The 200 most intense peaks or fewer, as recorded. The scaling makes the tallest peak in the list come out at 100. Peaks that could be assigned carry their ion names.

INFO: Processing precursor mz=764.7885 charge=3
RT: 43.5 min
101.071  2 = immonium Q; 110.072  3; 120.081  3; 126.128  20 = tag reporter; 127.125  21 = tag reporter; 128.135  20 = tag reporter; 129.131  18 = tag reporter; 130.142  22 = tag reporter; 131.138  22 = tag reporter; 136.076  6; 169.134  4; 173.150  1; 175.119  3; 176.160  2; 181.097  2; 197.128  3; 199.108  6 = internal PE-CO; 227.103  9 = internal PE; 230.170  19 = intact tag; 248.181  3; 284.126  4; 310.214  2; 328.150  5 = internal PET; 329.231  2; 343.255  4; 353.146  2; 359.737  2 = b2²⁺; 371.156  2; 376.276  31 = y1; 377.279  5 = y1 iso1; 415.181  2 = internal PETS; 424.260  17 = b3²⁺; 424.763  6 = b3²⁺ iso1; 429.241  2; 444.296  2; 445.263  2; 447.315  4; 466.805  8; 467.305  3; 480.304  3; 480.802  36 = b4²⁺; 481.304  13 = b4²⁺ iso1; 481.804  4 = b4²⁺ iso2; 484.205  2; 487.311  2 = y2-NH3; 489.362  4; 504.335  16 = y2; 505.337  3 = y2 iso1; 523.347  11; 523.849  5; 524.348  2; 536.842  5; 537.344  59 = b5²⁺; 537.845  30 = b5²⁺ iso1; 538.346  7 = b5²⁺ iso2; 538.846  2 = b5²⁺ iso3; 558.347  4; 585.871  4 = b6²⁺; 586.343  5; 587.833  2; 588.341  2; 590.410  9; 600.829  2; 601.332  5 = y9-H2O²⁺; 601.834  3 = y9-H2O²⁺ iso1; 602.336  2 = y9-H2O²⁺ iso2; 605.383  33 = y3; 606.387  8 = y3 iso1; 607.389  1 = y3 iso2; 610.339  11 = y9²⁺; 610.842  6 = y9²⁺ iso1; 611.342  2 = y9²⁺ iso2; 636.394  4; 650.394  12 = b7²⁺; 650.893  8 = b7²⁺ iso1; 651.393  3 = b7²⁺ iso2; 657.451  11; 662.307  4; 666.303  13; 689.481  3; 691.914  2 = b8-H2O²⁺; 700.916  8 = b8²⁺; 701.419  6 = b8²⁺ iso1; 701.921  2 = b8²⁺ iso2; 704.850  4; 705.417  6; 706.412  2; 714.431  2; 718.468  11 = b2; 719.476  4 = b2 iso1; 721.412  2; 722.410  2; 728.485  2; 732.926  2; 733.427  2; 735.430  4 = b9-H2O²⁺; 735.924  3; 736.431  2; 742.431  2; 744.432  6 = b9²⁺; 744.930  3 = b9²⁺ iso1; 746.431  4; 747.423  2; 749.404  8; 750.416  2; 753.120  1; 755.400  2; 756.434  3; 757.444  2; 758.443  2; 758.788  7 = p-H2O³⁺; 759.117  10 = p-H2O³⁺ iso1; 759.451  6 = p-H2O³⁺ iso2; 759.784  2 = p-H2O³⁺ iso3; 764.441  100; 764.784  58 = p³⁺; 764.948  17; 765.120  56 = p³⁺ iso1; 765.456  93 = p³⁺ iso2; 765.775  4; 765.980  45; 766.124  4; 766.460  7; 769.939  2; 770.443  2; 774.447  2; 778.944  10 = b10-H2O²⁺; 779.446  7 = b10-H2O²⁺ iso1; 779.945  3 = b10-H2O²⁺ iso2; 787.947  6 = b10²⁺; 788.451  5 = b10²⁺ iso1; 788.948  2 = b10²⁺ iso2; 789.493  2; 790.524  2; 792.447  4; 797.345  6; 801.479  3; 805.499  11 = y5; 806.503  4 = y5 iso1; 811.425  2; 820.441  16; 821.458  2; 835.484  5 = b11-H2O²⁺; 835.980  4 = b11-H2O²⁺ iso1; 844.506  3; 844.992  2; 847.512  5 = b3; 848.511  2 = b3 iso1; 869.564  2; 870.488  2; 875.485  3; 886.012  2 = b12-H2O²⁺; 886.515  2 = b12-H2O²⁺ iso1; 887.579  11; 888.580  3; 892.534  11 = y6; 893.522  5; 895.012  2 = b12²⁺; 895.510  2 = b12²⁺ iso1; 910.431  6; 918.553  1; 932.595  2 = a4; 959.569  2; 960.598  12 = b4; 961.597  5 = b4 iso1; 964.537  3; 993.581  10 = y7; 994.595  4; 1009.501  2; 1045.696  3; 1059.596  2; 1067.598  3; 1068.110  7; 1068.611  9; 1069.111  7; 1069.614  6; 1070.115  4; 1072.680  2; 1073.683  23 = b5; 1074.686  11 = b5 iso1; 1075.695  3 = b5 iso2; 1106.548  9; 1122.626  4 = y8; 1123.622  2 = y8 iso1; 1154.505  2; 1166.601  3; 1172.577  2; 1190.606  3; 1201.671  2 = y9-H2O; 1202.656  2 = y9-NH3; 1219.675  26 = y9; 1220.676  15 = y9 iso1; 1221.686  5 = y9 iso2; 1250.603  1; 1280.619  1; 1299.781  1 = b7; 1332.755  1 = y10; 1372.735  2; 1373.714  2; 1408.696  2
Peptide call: (tmt)-K(tmt)MELLPETSSLTQK(tmt)
ID confidence: very high
Runners-up: none close
Chemical formula: C93[13C]12H181N20[15N]3O30S
Mass error: +2.5 ppm
Matched intensity: 64%
Backbone bonds with an ion: 12 of 13
Protein: Cilia- and flagella-associated protein 36 (Cfap36, Q4V8E4)
Position in protein: 230-243
Taxon: Rattus norvegicus
Precursor neutral mass: 2291.344 Da
Likely also present: (tmt)-SQIFSTASDNQPTVTIK(tmt) [z=3] - b2 at 445.263, y2 at 489.362, b3 at 558.347, y3 at 590.410, y4 at 689.481, b4 at 705.417, y5 at 790.524, b5 at 792.447, y6 at 887.579, b7 at 964.537, b11 at 1408.696

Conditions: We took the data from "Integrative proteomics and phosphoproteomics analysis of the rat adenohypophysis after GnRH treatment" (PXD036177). The sample was taken from Rattus norvegicus. Sample conditions: material: adenohypophysis; multiplexed conditions: negative control and GnRH (gonadorelin) treated. Cleavage enzyme: trypsin. Acquisition details: instrument Q Exactive HF, fragmentation HCD.